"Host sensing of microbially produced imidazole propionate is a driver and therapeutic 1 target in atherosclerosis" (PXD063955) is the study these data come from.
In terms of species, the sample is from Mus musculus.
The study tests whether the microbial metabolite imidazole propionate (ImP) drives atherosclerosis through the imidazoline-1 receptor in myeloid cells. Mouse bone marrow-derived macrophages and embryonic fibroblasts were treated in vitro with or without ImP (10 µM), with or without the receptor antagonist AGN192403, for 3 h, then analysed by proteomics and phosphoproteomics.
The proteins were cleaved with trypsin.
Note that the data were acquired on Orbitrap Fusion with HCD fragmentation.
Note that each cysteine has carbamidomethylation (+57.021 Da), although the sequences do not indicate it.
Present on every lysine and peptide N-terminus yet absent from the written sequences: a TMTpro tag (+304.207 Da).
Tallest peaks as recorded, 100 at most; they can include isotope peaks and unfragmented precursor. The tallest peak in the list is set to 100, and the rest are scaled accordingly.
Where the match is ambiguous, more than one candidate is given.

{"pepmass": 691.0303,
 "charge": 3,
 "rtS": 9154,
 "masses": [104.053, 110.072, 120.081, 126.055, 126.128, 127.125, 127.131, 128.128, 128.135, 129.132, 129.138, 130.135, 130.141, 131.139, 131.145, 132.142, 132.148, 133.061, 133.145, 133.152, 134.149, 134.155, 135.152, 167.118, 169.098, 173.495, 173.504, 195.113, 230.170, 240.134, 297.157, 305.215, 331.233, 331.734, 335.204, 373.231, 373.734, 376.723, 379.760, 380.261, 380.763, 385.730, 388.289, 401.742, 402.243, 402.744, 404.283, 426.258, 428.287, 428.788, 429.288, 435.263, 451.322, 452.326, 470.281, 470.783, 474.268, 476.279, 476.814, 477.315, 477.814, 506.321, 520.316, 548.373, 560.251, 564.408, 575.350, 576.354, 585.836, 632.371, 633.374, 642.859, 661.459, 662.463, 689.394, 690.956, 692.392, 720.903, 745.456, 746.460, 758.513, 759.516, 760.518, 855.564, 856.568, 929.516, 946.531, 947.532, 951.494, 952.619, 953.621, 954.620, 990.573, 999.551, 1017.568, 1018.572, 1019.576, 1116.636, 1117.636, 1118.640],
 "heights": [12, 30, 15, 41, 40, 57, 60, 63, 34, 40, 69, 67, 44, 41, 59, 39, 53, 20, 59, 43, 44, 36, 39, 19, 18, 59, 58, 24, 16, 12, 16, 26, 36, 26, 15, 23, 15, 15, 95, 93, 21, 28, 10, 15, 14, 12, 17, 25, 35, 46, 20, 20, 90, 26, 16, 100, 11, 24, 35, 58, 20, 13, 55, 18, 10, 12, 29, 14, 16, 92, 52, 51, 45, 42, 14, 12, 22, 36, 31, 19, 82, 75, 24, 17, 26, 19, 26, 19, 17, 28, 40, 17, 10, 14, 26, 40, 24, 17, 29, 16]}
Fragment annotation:
y6 560.25
b4++ 335.20
b5++ 385.73
b6++ 435.26
b7++ 470.78
b8++ 520.32
b9++ 585.84
b10++ 642.86
b12++ 720.90
b5-H2O++ 376.72
b6-H2O++ 426.26
internal APA 240.13
internal GAPA 297.16
imm. M 104.05
imm. H 110.07
cleaved tag 305.22
tag reporter 126.13
tag reporter 127.13
tag reporter 127.13
tag reporter 128.13
tag reporter 128.14
tag reporter 129.13
tag reporter 129.14
tag reporter 130.14
tag reporter 130.14
tag reporter 131.14
tag reporter 131.15
tag reporter 132.14
tag reporter 132.15
tag reporter 133.15
tag reporter 133.15
tag reporter 134.15
tag reporter 134.16
tag reporter 135.15
Best match: GGLHTVAVMNVGAPAAGMN (99%)
Modifications: only the fixed ones | Formula: C82[13C]7H148N24[15N]2O26S2 | Monoisotopic mass: 2070.0675 Da | Protein's organism: Mus musculus | Termini: one end was not made by the enzyme | Order taken from the database: G1-H4, V11-G12, P14-N19